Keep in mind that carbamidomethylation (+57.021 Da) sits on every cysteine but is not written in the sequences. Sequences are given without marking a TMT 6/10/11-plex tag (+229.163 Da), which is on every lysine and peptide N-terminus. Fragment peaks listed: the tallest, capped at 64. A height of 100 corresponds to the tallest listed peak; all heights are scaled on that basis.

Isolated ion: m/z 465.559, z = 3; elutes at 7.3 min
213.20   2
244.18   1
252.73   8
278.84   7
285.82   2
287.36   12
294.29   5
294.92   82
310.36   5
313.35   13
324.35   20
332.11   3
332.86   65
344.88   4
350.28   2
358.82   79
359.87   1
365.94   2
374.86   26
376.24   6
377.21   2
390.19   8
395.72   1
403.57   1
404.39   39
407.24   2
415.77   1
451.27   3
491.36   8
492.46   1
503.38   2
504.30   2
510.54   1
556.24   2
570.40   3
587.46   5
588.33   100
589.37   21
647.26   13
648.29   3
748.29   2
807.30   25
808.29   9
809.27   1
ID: CPCCPDK
Reliability: 0.99
Monoisotopic mass: 1393.6558 Da | Bonds covered: 5 of 6 | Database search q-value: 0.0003 | Protein: Lipolysis-stimulated lipoprotein receptor (LSR, Q86X29) | Protein's organism: Homo sapiens
Marked peaks: [(294.92, "y3^2"), (324.35, "b3^2"), (374.86, "y4^2"), (376.24, "y1"), (377.21, "y1+i"), (390.19, "b1"), (404.39, "b4^2"), (491.36, "y2"), (492.46, "y2+i"), (503.38, "y6^2"), (570.40, "y3-H2O"), (588.33, "y3"), (589.37, "y3+i"), (647.26, "b3"), (648.29, "b3+i"), (748.29, "y4"), (807.30, "b4"), (808.29, "b4+i")]

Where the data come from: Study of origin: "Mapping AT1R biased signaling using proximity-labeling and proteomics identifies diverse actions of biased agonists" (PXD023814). Sample species: Homo sapiens. Digested with trypsin. Fragmentation = CID. Expect fragment mass errors of up to 0.5 m/z.